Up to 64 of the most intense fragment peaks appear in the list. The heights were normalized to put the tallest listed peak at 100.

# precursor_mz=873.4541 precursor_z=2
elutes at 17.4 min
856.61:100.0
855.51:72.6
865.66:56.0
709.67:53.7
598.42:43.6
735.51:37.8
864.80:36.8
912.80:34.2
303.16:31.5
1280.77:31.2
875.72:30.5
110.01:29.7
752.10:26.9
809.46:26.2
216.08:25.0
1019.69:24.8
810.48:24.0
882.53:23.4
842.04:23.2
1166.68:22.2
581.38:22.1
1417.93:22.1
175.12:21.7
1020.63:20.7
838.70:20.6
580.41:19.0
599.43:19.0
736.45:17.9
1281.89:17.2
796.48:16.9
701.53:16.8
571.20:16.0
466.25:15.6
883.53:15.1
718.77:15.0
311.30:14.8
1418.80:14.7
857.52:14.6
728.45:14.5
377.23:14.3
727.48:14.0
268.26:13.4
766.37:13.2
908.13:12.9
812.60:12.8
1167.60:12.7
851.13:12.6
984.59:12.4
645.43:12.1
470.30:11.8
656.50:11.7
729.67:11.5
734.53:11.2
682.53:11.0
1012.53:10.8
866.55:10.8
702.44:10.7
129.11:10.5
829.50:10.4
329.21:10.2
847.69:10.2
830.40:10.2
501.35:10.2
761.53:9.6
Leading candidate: NTIHNFHFHPTRPK
P(correct): 99%
Modifications: none
Chemical formula: C80H116N26O19
Theoretical neutral mass: 1744.8910 Da
Protein match: Sortilin, putative (TGME49_290160, S8F3E1)
Position in protein: 232-245
Taxon: Toxoplasma gondii
Neutral mass: 1744.894 Da
Interpreted peaks: 501.35 y4, 598.42 y5, 735.51 y6, 882.53 y7, 1019.69 y8, 1166.68 y9, 1280.77 y10, 1417.93 y11, 709.67 y11²⁺, 216.08 b2, 329.21 b3, 466.25 b4, 727.48 b6, 752.10 b12²⁺, 129.11 y1-H2O, 581.38 y5-NH3, 311.30 b3-H2O, 580.41 b5 or y5-H2O, 864.80 precursor-H2O²⁺, 110.01 immonium H, 599.43 y5 isotope, 736.45 y6 isotope, 883.53 y7 isotope, 1167.60 y9 isotope, 1281.89 y10 isotope, 1418.80 y11 isotope

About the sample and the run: This one is from Toxoplasma gondii. Isolated conoid preparation run on 12% Bis-Tris SDS-PAGE, lanes cut into three sections and pooled, in-gel trypsin digestion; 2 h gradient on C18 CSH nanocolumn, Orbitrap Eclipse OT-IT-HCD. Digestion of the proteins employed trypsin. The instrument was Orbitrap Eclipse. MS2 resolution: low (0.5 m/z tolerance).